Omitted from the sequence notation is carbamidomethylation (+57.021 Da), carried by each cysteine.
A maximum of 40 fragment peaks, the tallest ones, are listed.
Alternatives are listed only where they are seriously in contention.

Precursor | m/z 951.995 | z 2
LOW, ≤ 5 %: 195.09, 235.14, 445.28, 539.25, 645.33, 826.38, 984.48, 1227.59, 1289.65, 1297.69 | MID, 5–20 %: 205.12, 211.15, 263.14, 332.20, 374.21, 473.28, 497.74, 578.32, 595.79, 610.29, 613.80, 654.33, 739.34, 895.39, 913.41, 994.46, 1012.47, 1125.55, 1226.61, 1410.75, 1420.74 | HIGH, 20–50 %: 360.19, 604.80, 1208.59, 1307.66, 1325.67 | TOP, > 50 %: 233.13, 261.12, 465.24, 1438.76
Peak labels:
195.09,b(2)
205.12,y(2)
211.15,internal-LP
233.13,internal-PY-CO
235.14,internal-YV-CO
261.12,internal-PY
263.14,internal-YV
360.19,internal-PYV
374.21,internal-LPY
465.24,y(4)
473.28,internal-VLPY
497.74,b(11)-H2O^2
578.32,y(5)
604.80,b(13)-H2O^2
610.29,b(7)
613.80,b(13)^2
654.33,b(14)-H2O^2
739.34,b(8)
826.38,b(9)
895.39,b(10)-H2O
913.41,b(10)
984.48,a(11)
994.46,b(11)-H2O
1012.47,b(11)
1125.55,b(12)
1208.59,b(13)-H2O
1226.61,b(13)
1297.69,a(14)
1307.66,b(14)-H2O
1325.67,b(14)
1410.75,a(15)
1420.74,b(15)-H2O
1438.76,b(15)
Peptide call: GHSGTGIESSVLTVLPYVS
Est. probability: 0.99
Alternative assignments: -
Mods: none; Theoretical neutral mass: 1901.9735 Da; Matched intensity: 95%; Bond coverage: 11 of 18; Neutral mass: 1901.975 Da

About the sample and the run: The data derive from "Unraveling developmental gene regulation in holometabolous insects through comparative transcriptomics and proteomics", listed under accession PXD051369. The sample derives from Bombyx mori. Sample conditions: material: whole animal; time: pupa, day 3 post-pupation; stage: pupa. Protease used: trypsin. Instrument = Orbitrap Exploris 480; fragmentation = HCD.